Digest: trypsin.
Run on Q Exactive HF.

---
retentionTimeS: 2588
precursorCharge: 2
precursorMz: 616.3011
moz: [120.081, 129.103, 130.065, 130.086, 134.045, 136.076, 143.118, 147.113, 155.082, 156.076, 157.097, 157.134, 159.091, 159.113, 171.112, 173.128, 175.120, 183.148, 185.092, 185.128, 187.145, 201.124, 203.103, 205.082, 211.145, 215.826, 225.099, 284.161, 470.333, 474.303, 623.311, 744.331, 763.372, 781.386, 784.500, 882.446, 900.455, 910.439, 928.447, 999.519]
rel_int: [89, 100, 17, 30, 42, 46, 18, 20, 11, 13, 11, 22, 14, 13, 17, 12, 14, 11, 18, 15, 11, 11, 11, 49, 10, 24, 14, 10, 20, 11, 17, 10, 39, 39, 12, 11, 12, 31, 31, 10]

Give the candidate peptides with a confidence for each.
#1 ALVSHDGTFVAD, 99%

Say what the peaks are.
Imm-F 120.081; y1 134.045; int. VA-CO 143.118; a2 157.134; int. VA 171.112; b2 185.128; y2 205.082; int. SH 225.099; b6 623.311; b8-H2O 763.372; b8 781.386; a9 900.455; b9-H2O 910.439; b9 928.447

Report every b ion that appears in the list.
b2, b6, b8 and b9.

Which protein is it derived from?
Dipeptidyl-peptidase 5 (AFUA_2G09030, P0C959, Aspergillus fumigatus), residues 580 to 591 (shared; other genes: 6).